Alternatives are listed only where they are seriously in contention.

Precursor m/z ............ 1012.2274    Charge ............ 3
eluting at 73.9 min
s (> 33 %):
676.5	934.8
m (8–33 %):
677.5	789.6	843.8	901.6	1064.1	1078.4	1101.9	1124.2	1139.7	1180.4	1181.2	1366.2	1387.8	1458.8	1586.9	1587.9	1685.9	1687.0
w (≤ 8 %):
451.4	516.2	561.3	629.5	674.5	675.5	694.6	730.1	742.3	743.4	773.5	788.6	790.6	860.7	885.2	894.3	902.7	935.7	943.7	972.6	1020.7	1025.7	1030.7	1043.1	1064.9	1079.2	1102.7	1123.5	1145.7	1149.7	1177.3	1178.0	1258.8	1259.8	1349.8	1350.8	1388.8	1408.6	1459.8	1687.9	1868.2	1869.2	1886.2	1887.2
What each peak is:
451.4 → y1
561.3 → y2-H2O
676.5 → y3
677.5 → y3 M+1
730.1 → b10 2+
788.6 → b4
789.6 → y4
790.6 → y4 M+1
843.8 → b12 2+
885.2 → b13-H2O 2+
901.6 → b5
902.7 → b5 M+1
934.8 → b14-H2O 2+
943.7 → b14 2+
1020.7 → y6
1030.7 → b6
1123.5 → b17 2+
1124.2 → y17 2+
1145.7 → b7
1149.7 → y7
1180.4 → b18 2+ or y18 2+
1258.8 → b8
1259.8 → b8 M+1
1349.8 → y9
1350.8 → y9 M+1
1387.8 → b9
1388.8 → b9 M+1
1458.8 → b10
1459.8 → b10 M+1
1586.9 → b11
1587.9 → b11 M+1
1685.9 → b12
1687.0 → b12 M+1
1886.2 → b14
1887.2 → b14 M+1
Possible peptides:
1. (itraq8)-IQEIIEDLEAQVTVEC(cam)AIPQK(itraq8) [99%]
Mods: an iTRAQ 8-plex tag on the N-terminus, carbamidomethylation on C16 and an iTRAQ 8-plex tag on K21; Elemental formula: C119[13C]14H224N32[15N]2O43S; Monoisotopic mass: 3033.6518 Da; Backbone bonds with an ion: 14 of 20; Neutral mass: 3033.660 Da; Order not shown by the fragments: I1-I4, T13-V14, C16-A17, P19-Q20

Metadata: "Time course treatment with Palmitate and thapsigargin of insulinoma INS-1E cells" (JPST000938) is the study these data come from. organism=Rattus rattus. Conditions of this sample: material: INS-1E insulinoma cells; strain: INS-1E. Digestion of the proteins employed trypsin. Spectra were recorded on LTQ Orbitrap Velos using CID fragmentation. MS2 resolution: low (0.5 m/z tolerance).